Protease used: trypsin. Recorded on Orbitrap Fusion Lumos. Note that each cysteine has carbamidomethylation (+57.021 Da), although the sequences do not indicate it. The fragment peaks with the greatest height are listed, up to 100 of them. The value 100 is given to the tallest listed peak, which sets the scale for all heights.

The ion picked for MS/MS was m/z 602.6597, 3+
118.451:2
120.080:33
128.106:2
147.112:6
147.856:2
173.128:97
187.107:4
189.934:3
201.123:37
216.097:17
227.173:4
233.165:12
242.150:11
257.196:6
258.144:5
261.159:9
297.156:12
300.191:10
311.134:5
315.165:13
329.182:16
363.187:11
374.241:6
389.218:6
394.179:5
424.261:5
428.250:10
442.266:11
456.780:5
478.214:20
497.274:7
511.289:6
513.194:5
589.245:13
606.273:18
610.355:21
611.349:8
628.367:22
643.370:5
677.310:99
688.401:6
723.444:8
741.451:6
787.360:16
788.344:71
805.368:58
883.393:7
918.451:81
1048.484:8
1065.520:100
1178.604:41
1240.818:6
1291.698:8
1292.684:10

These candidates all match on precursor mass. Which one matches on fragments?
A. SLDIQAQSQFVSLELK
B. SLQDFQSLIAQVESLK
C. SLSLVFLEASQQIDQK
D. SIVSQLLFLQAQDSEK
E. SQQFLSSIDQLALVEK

D, that is, SIVSQLLFLQAQDSEK.

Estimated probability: 99%
What each peak is:
1065.520  y9
677.310  y6
173.128  a2
918.451  y8
788.344  y7-NH3
805.368  y7
1178.604  y10
201.123  b2
120.080  imm(F)
628.367  b6
610.355  b6-H2O
478.214  y4
606.273  y5
216.097  internal SQ
329.182  internal SQL
787.360  y7-H2O
315.165  internal VSQ
589.245  y5-NH3
233.165  internal LF-CO
297.156  internal VSQ-H2O
363.187  y3
442.266  internal SQLL
242.150  internal QL
300.191  b3
428.250  internal IVSQ
261.159  internal LF
723.444  b7-H2O
1291.698  y11
497.274  b5-H2O
741.451  b7
389.218  internal FLQ
374.241  internal LLF
147.112  y1
258.144  y2-H2O
394.179  y7-H2O++
187.107  internal VS
227.173  internal LL